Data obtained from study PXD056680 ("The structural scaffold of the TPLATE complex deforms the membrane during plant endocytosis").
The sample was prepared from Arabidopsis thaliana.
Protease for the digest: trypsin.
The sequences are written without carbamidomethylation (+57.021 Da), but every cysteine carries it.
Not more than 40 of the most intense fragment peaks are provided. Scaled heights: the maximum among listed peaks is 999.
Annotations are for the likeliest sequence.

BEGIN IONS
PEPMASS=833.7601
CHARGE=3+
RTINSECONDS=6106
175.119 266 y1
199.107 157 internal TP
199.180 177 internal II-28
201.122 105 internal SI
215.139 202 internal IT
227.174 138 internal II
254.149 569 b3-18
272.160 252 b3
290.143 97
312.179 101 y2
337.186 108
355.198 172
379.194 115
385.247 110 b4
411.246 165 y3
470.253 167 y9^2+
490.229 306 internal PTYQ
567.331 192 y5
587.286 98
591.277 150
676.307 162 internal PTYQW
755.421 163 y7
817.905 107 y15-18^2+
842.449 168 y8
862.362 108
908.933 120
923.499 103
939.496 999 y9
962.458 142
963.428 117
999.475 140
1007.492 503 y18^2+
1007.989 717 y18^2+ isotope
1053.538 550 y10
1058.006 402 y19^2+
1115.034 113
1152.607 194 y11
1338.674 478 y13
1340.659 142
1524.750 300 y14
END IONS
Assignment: ASIITPTYQWGEVNPSSTGVVHR
Assignment confidence: 0.99
Formula: C111H171N31O35
Theoretical neutral mass: 2498.2554 Da
Explained intensity: 82%
Backbone bonds with an ion: 14 of 22
Organism: Arabidopsis thaliana